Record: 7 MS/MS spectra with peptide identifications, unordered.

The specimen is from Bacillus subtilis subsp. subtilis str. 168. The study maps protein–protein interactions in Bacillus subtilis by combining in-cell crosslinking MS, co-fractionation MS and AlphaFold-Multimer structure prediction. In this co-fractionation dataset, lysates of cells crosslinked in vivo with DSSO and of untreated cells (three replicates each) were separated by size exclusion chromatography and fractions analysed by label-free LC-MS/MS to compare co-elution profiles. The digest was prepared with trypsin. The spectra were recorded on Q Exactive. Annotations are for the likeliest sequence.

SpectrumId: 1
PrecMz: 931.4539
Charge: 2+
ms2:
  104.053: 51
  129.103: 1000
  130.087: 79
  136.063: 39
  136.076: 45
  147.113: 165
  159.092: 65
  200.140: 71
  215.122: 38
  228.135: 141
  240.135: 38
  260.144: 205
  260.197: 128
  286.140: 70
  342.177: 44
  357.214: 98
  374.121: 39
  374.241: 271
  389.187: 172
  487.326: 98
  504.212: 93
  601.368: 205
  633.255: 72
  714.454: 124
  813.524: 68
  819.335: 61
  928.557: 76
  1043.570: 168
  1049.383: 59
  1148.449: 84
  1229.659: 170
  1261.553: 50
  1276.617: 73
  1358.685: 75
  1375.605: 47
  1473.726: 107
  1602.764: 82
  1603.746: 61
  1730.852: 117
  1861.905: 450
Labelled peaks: 129.103 -> y1-H2O | 1861.905 -> precursor | 374.241 -> y3 | 260.144 -> b2 | 601.368 -> y5 | 389.187 -> b3 | 1229.659 -> y10 | 1043.570 -> y9 | 147.113 -> y1 | 228.135 -> internal IN | 260.197 -> y2 | 714.454 -> y6 | 1730.852 -> y14 | 1473.726 -> y12 | 357.214 -> y3-NH3 | 487.326 -> y4 | 504.212 -> b4 | 1148.449 -> b9 | 1602.764 -> y13 | 130.087 -> y1-NH3 | 928.557 -> y8 | 1358.685 -> y11 | 633.255 -> b5 | 200.140 -> internal IN-CO | 813.524 -> y7 | 159.092 -> immonium W | 819.335 -> b6 | 1049.383 -> b8 | 104.053 -> immonium M | 1261.553 -> b10 | 1375.605 -> b11 | 342.177 -> internal NIN | 374.121 -> internal EDE
Proposed sequence: MKEDEWDDVININLK
Reliability: 99%
Other candidates: nothing close
Matched intensity: 93%; Bond coverage: 14 of 14; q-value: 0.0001; Protein: 3-oxoacyl-[acyl-carrier-protein] reductase FabG (fabG, P51831); Precursor neutral mass: 1860.893 Da

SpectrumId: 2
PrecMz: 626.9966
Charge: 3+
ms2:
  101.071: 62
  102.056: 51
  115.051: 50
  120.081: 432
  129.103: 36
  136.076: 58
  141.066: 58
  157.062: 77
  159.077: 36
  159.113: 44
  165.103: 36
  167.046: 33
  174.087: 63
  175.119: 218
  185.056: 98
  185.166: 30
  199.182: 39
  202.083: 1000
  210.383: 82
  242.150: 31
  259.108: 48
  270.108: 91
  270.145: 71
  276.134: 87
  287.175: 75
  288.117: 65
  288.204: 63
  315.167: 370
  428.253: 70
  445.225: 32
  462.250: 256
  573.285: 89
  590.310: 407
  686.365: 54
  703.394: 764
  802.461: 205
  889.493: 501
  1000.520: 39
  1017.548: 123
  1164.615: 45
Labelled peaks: 202.083 -> b2 | 703.394 -> y5 | 889.493 -> y7 | 120.081 -> immonium F | 590.310 -> y4 | 315.167 -> b3 | 462.250 -> y3 | 175.119 -> y1 | 802.461 -> y6 | 1017.548 -> y8 | 185.056 -> b2-NH3 | 270.108 -> internal GTE-H2O | 573.285 -> y4-NH3 | 276.134 -> internal FQ | 287.175 -> a3 | 428.253 -> b4 | 288.117 -> internal GTE | 174.087 -> a2 | 288.204 -> y2 | 101.071 -> immonium Q | 141.066 -> internal GT-H2O | 686.365 -> y5-NH3 | 102.056 -> immonium E | 1164.615 -> y9 | 1000.520 -> y8-NH3 | 159.077 -> internal GT | 445.225 -> y3-NH3 | 242.150 -> internal LQ
Proposed sequence: SNILGTEFQSVLQC[+71.0371]IR
Reliability: 90%
Other candidates: nothing close
Protein: Lactate utilization protein B (lutB, O07021); Precursor neutral mass: 1877.968 Da

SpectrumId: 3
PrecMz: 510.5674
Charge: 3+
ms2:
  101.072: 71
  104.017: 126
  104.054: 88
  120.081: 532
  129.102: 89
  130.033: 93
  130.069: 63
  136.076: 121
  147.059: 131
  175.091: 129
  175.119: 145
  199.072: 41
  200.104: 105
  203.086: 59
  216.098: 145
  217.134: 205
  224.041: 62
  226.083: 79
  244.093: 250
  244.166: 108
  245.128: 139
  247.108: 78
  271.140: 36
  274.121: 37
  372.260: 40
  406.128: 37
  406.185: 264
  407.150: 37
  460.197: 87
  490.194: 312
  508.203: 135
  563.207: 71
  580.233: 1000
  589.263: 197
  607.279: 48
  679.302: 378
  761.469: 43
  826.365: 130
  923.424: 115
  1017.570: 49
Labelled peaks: 580.233 -> y4 | 120.081 -> immonium F | 679.302 -> y5 | 490.194 -> b4-H2O | 406.185 -> y3 | 244.093 -> b2 | 217.134 -> internal PF-CO | 589.263 -> b5-H2O | 216.098 -> a2 | 175.119 -> y1 | 245.128 -> internal PF | 508.203 -> b4 | 826.365 -> y6 | 136.076 -> immonium Y | 923.424 -> y7 | 226.083 -> b2-H2O | 563.207 -> y4-NH3 | 607.279 -> b5 | 274.121 -> internal VC[+71.0371]
Proposed sequence: NEYTVPFVC[+71.0371]GC[+71.0371]R
Reliability: 90%
Other candidates: nothing close
Protein: Pyridoxal 5'-phosphate synthase subunit PdxS (pdxS, P37527); Precursor neutral mass: 1528.680 Da

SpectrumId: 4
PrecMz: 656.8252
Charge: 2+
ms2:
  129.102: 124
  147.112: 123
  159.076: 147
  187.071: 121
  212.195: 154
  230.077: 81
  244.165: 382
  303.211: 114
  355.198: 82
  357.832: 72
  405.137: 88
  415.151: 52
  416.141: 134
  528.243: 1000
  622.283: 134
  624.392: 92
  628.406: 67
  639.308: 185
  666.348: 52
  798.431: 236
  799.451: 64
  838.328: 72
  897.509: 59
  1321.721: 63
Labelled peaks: 798.431 -> y6 | 159.076 -> a2 | 416.141 -> b4 | 129.102 -> y1-H2O | 147.112 -> y1 | 187.071 -> b2 | 303.211 -> y2 | 624.392 -> y5 | 897.509 -> y7
Proposed sequence: DANDVC[+71.0371]AHIRK
Reliability: 90%
Other candidates: nothing close
Protein: Triosephosphate isomerase (tpiA, P27876); Precursor neutral mass: 1311.636 Da

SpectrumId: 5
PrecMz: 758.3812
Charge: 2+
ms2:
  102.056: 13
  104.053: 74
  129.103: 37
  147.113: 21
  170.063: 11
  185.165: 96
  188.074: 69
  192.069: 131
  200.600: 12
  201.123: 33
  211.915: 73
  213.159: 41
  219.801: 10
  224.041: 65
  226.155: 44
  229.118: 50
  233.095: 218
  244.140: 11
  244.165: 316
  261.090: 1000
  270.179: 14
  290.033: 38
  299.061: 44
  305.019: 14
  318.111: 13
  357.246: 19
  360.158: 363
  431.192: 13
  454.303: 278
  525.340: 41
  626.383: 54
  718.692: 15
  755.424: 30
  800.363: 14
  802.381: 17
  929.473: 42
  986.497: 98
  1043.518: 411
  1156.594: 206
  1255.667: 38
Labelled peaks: 261.090 -> b2 | 1043.518 -> y10 | 360.158 -> b3 | 244.165 -> y2 | 454.303 -> y4 | 233.095 -> a2 | 1156.594 -> y11 | 986.497 -> y9 | 185.165 -> internal VL-CO | 104.053 -> immonium M | 626.383 -> y6 | 229.118 -> internal EV | 226.155 -> y2-H2O | 929.473 -> y8 | 525.340 -> y5 | 213.159 -> internal VL | 1255.667 -> y12 | 129.103 -> y1-H2O | 201.123 -> internal EV-CO | 755.424 -> y7 | 147.113 -> y1 | 357.246 -> y3 | 270.179 -> internal VLG | 102.056 -> immonium E
Proposed sequence: MEVLGGC[+71.0371]ETAPLPK
Reliability: 90%
Other candidates: nothing close
Protein: Putative formate dehydrogenase YrhE (yrhE, Q795Y4); Precursor neutral mass: 1514.748 Da

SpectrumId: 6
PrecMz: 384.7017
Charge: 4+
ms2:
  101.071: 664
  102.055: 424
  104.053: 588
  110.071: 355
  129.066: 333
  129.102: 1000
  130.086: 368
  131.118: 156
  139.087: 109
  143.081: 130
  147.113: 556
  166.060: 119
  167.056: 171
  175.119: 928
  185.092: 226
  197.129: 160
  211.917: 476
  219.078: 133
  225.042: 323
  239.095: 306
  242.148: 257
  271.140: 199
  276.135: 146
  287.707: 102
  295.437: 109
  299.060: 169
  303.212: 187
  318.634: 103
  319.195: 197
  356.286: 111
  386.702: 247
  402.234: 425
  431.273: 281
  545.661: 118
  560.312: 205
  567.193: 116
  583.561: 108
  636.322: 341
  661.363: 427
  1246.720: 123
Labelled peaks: 175.119 -> y1 | 101.071 -> immonium Q | 104.053 -> immonium M | 661.363 -> y5 | 102.055 -> immonium E | 431.273 -> y3 | 386.702 -> y6-NH3++ | 560.312 -> y4 | 303.212 -> y2 | 276.135 -> b2
Proposed sequence: M(ox)KTEQLQTEQKR
Reliability: 99%
Other candidates: nothing close
Matched intensity: 36%; Bond coverage: 6 of 11; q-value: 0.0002; Protein: Ribose import permease protein RbsC (rbsC, P36948); Precursor neutral mass: 1534.778 Da

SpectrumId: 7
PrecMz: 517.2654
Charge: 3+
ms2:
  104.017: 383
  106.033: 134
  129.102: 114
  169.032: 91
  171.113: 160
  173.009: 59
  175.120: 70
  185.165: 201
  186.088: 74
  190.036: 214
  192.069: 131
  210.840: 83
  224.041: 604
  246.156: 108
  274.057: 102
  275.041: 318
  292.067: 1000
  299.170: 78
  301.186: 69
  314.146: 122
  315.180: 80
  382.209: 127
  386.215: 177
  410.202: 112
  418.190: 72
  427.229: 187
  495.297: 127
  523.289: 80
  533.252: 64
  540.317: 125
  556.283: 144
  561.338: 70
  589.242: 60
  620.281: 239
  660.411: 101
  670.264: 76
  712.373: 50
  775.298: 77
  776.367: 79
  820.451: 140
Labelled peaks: 246.156 -> y2 | 299.170 -> b3 | 186.088 -> b2 | 175.120 -> y1 | 712.373 -> b7
Proposed sequence: ANIAENVKM(ox)GM(ox)IAR
Reliability: 90%
Other candidates: nothing close
Matched intensity: 6%; Bond coverage: 5 of 13; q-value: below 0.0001; Protein: Recombinase family protein (P5633_03550, A0AAX3RRM0); Precursor neutral mass: 1548.774 Da